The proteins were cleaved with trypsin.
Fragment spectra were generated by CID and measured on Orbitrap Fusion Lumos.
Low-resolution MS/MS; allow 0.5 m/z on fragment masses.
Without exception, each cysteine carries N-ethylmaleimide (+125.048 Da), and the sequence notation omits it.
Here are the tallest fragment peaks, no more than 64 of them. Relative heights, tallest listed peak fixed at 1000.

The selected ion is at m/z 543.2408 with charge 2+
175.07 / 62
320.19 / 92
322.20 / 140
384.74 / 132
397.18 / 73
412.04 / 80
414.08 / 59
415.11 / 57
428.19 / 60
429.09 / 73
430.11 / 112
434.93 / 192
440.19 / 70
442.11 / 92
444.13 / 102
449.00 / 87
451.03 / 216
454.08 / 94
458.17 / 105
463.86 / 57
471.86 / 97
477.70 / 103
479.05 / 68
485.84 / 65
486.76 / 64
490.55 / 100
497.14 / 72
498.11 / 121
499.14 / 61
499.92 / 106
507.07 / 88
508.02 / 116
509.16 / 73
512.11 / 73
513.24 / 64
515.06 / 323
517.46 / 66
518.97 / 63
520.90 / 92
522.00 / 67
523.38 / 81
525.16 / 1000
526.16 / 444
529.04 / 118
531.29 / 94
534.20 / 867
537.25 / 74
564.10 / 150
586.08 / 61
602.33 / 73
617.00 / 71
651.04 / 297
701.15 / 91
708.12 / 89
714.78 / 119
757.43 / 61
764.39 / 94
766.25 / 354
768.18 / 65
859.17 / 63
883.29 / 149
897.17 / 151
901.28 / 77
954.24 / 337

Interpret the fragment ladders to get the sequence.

A neutral mass of 1084.467 Da follows from the precursor at m/z 543.2408 with charge 2+.

Start at 19.018 (water plus a proton) and follow the y series from the C-terminus:
y1 175.07: +156.05 = R
y3 451.03: +275.96 = a mass that would fit E + F, or E + M(+15.99), or L/I + Y
y4 564.10: +113.07 = L/I
y5 651.04: +86.94 = S
y6 766.25: +115.21 = D
y7 897.17: +130.92 = M
y8 954.24: +57.07 = G
Between the last y ion and the whole peptide (MH+): 131.23 = M

b series read N-terminus first; origin at a proton (1.007):
b 434.93: +433.92 = an unassigned stretch
b 522.00: +87.07 = S

The steps fix MGMDSL[gap 275.96]R, where a mass stands for residues that they leave open. Read L as L or I.

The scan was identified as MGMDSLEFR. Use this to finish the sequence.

275.96 = EF (calculated 276.111)
Calculated mass 1084.468 Da; observed 1084.467 Da.

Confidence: very strong
Ions assigned:
| m/z | ion |
|---|---|
| 175.07 | y1 |
| 434.93 | b4 |
| 449.00 | y7²⁺ |
| 451.03 | y3 |
| 477.70 | y8²⁺ |
| 522.00 | b5 |
| 534.20 | precursor-H2O²⁺ |
| 564.10 | y4 |
| 617.00 | b6-H2O |
| 651.04 | y5 |
| 766.25 | y6 |
| 897.17 | y7 |
| 954.24 | y8 |